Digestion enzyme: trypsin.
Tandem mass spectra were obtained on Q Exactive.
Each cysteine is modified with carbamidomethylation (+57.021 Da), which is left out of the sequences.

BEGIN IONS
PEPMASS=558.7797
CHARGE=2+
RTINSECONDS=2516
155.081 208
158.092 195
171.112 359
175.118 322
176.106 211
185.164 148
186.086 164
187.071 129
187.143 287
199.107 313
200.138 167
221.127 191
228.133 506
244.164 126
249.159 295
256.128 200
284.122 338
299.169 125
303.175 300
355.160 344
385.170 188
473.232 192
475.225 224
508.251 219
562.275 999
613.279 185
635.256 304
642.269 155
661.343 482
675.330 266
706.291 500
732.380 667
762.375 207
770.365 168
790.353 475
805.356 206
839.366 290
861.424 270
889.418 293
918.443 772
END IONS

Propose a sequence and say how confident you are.
TPGEAVGGICR, probability 90%

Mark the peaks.
562.28: y5+
918.44: y9+
732.38: y7+
228.13: a3+
661.34: y6+
171.11: a2+
355.16: int PGEA
284.12: int PGE
175.12: y1+
199.11: b2+
861.42: y8+
508.25: y10++
155.08: int PG
256.13: b3+
158.09: y1-NH3+
385.17: b4+
187.07: int GE

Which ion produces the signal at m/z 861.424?
m/z 861.424 represents y8+, namely the last 8 residues (EAVGGICR), charge 1+.

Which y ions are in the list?
y1, y5, y6, y7, y8, y9 and y10.

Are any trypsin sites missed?
None were missed.

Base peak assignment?
The ion at m/z 562.275 is y5+, corresponding to the last 5 residues (GGICR), charge 1+.